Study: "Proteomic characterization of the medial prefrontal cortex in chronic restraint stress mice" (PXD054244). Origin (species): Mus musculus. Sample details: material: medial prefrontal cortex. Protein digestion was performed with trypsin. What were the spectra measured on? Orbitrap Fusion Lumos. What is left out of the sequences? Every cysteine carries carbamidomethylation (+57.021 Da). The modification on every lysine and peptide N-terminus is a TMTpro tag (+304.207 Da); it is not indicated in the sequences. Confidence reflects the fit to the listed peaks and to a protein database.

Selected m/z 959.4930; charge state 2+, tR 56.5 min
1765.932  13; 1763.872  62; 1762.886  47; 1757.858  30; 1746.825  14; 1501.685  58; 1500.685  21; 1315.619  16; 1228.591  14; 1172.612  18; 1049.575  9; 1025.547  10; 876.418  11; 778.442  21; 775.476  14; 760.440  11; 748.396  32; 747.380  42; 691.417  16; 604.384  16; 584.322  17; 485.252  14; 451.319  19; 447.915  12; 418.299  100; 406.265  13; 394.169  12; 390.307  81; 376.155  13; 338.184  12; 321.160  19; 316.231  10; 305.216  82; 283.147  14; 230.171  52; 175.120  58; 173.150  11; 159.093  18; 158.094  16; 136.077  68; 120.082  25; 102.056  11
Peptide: IWSSYTEYVFYR
Probability: 0.99
PTMs: only the fixed ones
Formula: C87[13C]7H129N17[15N]2O24
Calculated mass: 1916.9633 Da
Error: +4.2 ppm
Share of listed intensity explained: 57%
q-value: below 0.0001
Taxon: Mus musculus
Neutral mass: 1916.971 Da
Order not fixed by the main ion series: Y5-T6
Peak assignments: 418.299 b1, 305.216 tag ion, 390.307 a1, 136.077 Imm-Y, 175.120 y1, 747.380 y5, 120.082 Imm-F, 778.442 b4, 1500.685 y11, 321.160 y2-17, 159.093 Imm-W, 584.322 y4, 691.417 b3, 158.094 y1-17, 604.384 b2, 485.252 y3, 338.184 y2, 876.418 y6, 760.440 b4-18, 102.056 Imm-E